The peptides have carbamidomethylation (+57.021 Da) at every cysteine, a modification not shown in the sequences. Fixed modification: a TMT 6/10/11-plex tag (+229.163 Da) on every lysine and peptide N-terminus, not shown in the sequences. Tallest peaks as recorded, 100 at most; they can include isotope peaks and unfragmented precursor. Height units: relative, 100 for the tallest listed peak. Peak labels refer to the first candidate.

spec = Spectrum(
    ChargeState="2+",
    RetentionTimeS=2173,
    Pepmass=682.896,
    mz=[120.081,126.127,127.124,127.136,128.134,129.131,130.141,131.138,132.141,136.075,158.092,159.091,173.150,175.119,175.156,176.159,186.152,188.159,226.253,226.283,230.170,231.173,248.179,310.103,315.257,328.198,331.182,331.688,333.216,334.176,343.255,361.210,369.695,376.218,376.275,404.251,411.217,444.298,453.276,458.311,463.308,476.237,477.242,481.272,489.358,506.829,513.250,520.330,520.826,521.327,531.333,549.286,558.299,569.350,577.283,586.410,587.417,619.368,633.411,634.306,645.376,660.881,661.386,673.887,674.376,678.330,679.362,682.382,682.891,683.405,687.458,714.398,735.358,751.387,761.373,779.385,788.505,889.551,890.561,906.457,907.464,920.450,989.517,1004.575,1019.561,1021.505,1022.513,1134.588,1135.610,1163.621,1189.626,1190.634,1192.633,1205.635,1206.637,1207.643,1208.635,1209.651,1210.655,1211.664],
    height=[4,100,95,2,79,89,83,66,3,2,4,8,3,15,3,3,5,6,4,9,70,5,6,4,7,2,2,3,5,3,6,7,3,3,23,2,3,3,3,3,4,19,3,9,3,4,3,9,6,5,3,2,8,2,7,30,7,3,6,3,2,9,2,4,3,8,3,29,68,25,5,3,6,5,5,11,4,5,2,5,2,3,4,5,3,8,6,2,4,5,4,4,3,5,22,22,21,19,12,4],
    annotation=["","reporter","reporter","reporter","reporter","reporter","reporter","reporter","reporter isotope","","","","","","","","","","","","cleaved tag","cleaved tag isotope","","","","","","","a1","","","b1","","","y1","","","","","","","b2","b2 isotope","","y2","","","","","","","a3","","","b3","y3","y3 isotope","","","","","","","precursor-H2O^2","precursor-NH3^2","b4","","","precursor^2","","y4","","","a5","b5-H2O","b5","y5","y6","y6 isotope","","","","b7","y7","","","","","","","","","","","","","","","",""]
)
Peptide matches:
- MDTTTPLK, 99%
Modified residues: only the fixed ones
Monoisotopic mass: 1363.7787 Da
Backbone bonds with an ion: 7 of 7
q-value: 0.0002
Protein: Negative elongation factor A (NELFA, Q9H3P2)
Protein positions: 208-215
Taxon: Homo sapiens
Measured neutral mass: 1363.777 Da

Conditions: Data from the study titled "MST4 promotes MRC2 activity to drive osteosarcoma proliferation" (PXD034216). Sample origin: Homo sapiens. Recorded for this sample: strain: SaOS-2; material: osteosarcoma cells; tmt mix: MST4 overexpression and empty vector control, three replicates each. Enzyme used for proteolysis: trypsin. Run on Orbitrap Fusion, fragmented with HCD.